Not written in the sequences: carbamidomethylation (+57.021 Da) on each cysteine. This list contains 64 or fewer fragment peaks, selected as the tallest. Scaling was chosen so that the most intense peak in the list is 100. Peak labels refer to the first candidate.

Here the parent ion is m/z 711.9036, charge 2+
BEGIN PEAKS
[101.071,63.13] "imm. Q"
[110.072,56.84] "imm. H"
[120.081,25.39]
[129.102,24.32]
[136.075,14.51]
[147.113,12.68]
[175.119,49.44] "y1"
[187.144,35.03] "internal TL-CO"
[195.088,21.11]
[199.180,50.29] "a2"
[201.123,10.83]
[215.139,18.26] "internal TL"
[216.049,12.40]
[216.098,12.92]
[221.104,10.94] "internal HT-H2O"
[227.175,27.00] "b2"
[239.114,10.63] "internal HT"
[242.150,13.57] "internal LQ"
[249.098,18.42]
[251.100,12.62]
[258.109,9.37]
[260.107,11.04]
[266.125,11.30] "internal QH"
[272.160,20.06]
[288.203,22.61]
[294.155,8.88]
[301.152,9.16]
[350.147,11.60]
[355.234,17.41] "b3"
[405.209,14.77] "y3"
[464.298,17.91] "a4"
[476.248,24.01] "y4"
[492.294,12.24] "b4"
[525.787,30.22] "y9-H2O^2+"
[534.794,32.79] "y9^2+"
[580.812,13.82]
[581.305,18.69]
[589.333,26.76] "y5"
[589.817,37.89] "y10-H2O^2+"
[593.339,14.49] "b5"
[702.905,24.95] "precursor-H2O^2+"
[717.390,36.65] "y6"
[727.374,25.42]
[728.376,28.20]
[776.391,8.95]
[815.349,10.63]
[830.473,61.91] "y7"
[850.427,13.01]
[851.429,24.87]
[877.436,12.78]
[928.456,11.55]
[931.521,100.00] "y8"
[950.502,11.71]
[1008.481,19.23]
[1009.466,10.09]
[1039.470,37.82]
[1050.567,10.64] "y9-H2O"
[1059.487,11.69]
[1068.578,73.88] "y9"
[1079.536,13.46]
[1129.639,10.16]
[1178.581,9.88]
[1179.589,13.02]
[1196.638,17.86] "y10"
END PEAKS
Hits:
* LLQHTLQLATER	99%
Elemental formula: C62H107N19O19; Monoisotopic mass: 1421.7991 Da; Mass error: -4.5 ppm; Bond coverage: 9 of 11; Protein: Beta adaptin (QR46_1580, A0A132NWF1); Position in protein: 561-572; Protein's organism: Giardia duodenalis; Precursor neutral mass: 1421.793 Da

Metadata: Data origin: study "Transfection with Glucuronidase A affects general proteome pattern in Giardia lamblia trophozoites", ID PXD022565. The analysed material came from Giardia duodenalis assemblage B. Sample details: strain: WBC6; material: trophozoites; genotype: wild type (untransfected); medium: modified TYI-S-33. Protease for the digest: trypsin. Instrument = Q Exactive HF; fragmentation = HCD.